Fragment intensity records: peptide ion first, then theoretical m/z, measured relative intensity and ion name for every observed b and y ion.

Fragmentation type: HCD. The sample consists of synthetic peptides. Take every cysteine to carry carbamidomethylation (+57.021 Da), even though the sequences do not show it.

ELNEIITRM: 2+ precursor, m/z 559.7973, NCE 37
150.06 : 200 = y1
243.13 : 700 = b2
306.16 : 900 = y2
357.18 : 1700 = b3
407.21 : 3799 = y3
486.22 : 400 = b4
520.29 : 10000 = y4
633.38 : 6401 = y5
762.42 : 3201 = y6
876.46 : 6099 = y7
989.54 : 200 = y8

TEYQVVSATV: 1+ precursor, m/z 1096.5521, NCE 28
219.13 : 400 = y2
231.10 : 2400 = b2
394.16 : 1899 = b3
522.22 : 5898 = b4
621.29 : 10000 = b5
720.36 : 3201 = b6
807.39 : 1400 = b7
878.43 : 1200 = b8
979.47 : 900 = b9

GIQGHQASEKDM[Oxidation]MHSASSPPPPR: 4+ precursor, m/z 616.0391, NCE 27
171.11 : 1818 = b2
282.17 : 10000 = y5++
369.22 : 1818 = y3
466.28 : 6362 = y4
551.91 : 3635 = b15+++
563.33 : 9092 = y5
575.59 : 1818 = b16+++
604.60 : 2727 = b17+++
633.61 : 2727 = b18+++
650.36 : 2727 = y6
702.65 : 909 = y19+++
721.66 : 5454 = y20+++
737.39 : 4546 = y7
764.35 : 5454 = y21+++
783.84 : 1818 = b14++
808.43 : 1818 = y8
949.91 : 4546 = b18++

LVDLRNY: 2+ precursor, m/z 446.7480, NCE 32
213.16 : 1000 = b2
296.12 : 200 = y2
328.19 : 300 = b3
452.23 : 600 = y3
565.31 : 5801 = y4
680.34 : 10000 = y5
779.40 : 2300 = y6

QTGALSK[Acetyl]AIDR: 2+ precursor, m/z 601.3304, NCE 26
175.12 : 1100 = y1
230.11 : 1801 = b2
287.14 : 200 = b3
290.15 : 1700 = y2
322.69 : 100 = y5++
358.17 : 700 = b4
366.21 : 400 = y6++
403.23 : 1300 = y3
422.75 : 1500 = y7++
458.27 : 200 = y8++
471.26 : 400 = b5
474.27 : 3201 = y4
486.78 : 300 = y9++
537.30 : 300 = y10++
558.29 : 100 = b6
644.37 : 2900 = y5
731.40 : 10000 = y6
844.49 : 4199 = y7
915.53 : 700 = y8
972.55 : 5298 = y9
1073.59 : 900 = y10

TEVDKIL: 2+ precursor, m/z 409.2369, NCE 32
132.10 : 3000 = y1
231.10 : 10000 = b2
245.19 : 900 = y2
330.17 : 500 = b3
373.28 : 2400 = y3
445.19 : 500 = b4
488.31 : 2700 = y4
573.29 : 300 = b5
587.38 : 2800 = y5
686.37 : 1000 = b6
716.42 : 900 = y6

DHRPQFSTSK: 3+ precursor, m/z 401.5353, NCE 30
147.11 : 7202 = y1
205.10 : 2700 = b3++
234.14 : 7402 = y2
253.09 : 5801 = b2
317.66 : 5298 = b5++
391.19 : 5400 = b6++
397.71 : 2400 = y7++
409.19 : 3401 = b3
422.22 : 3701 = y4
434.71 : 4199 = b7++
475.76 : 10000 = y8++
485.23 : 2200 = b8++
569.29 : 2000 = y5
634.31 : 2500 = b5
868.41 : 1200 = b7

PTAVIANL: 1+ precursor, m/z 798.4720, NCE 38
199.11 : 2500 = b2
246.14 : 400 = y2
270.14 : 10000 = b3
317.18 : 200 = y3
369.21 : 6401 = b4
482.30 : 600 = b5
553.33 : 200 = b6

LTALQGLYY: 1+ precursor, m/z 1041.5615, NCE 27
182.08 : 100 = y1
215.14 : 1100 = b2
286.18 : 5200 = b3
345.14 : 2500 = y2
399.26 : 5200 = b4
458.23 : 300 = y3
515.25 : 400 = y4
527.32 : 4299 = b5
584.34 : 10000 = b6
643.31 : 3201 = y5
697.42 : 6001 = b7
756.39 : 900 = y6
827.43 : 300 = y7
860.49 : 2100 = b8

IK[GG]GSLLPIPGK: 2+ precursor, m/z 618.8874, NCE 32
147.11 : 1000 = y1
204.13 : 1000 = y2
301.19 : 10000 = y3
356.23 : 600 = b2
412.26 : 200 = b7++
413.25 : 200 = b3
414.27 : 200 = y4
500.28 : 300 = b4
511.32 : 1600 = y5
562.35 : 800 = y10++
613.37 : 1200 = b5
624.41 : 400 = y6
726.45 : 2400 = b6
737.49 : 200 = y7
823.50 : 1200 = b7
824.52 : 400 = y8
881.55 : 2800 = y9
936.59 : 1899 = b8
1123.68 : 300 = y10

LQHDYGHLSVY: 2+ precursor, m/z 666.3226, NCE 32
182.08 : 2900 = y1
242.15 : 3701 = b2
281.15 : 2100 = y2
338.18 : 300 = y6++
368.18 : 300 = y3
379.21 : 2000 = b3
426.19 : 10000 = b7++
481.27 : 100 = y4
482.74 : 3899 = b8++
494.24 : 1700 = b4
526.25 : 5898 = b9++
545.75 : 1500 = y9++
575.79 : 300 = b10++
609.78 : 200 = y10++
675.35 : 400 = y6
714.32 : 2400 = b6
838.41 : 600 = y7
851.38 : 4600 = b7
953.44 : 700 = y8
964.46 : 900 = b8
1051.50 : 500 = b9
1090.50 : 2500 = y9

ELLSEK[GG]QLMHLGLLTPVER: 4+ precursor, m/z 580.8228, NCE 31
175.12 : 1100 = y1
243.13 : 1500 = b2
250.65 : 4099 = y4++
301.17 : 500 = y5++
304.16 : 800 = y2
356.22 : 300 = b3
403.23 : 1801 = y3
443.25 : 100 = b4
500.28 : 10000 = y4
572.29 : 200 = b5
601.33 : 1400 = y5
662.34 : 100 = b10++
693.39 : 100 = y17+++
714.41 : 300 = y6
747.39 : 700 = b12++
803.93 : 400 = b13++
814.43 : 100 = b6
875.00 : 100 = y14++
884.52 : 400 = y8
983.03 : 100 = y16++
997.60 : 200 = y9

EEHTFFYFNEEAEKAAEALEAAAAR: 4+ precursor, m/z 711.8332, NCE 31
175.12 : 1700 = y1
194.62 : 400 = y4++
230.14 : 300 = y5++
246.16 : 1400 = y2
259.09 : 200 = b2
317.19 : 3301 = y3
351.20 : 300 = y7++
388.23 : 6099 = y4
396.15 : 600 = b3
459.27 : 10000 = y5
477.70 : 200 = b7++
497.20 : 900 = b4
551.24 : 200 = b8++
586.33 : 500 = y12++
588.31 : 9800 = y6
608.26 : 400 = b9++
644.27 : 1100 = b5
650.85 : 200 = y13++
672.78 : 400 = b10++
686.36 : 600 = y14++
701.39 : 1801 = y7
750.89 : 800 = y15++
772.43 : 900 = y8
783.38 : 200 = y21+++
791.34 : 2100 = b6
815.41 : 800 = y16++
872.43 : 1100 = y17++
901.47 : 500 = y9
936.91 : 800 = b15++
945.96 : 200 = y18++
954.40 : 2800 = b7
972.51 : 1100 = y10
1036.95 : 900 = b17++
1043.55 : 1000 = y11
1072.47 : 1200 = b18++
1101.47 : 1300 = b8
1129.01 : 200 = b19++
1171.64 : 300 = y12
1215.51 : 400 = b9
1344.55 : 400 = b10
1473.60 : 400 = b11
1544.63 : 300 = b12
1673.68 : 600 = b13

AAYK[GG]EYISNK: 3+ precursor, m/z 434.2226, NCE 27
143.08 : 3501 = b2
147.11 : 1801 = y1
231.14 : 300 = y4++
261.16 : 2000 = y2
274.64 : 300 = b4++
306.14 : 500 = b3
312.67 : 300 = y5++
348.19 : 10000 = y3
461.27 : 6899 = y4
477.24 : 800 = b7++
498.26 : 1500 = y7++
548.28 : 300 = b4
579.79 : 4700 = y8++
615.31 : 600 = y9++
624.34 : 4600 = y5
677.33 : 1400 = b5
753.38 : 4399 = y6
840.39 : 1500 = b6
995.52 : 900 = y7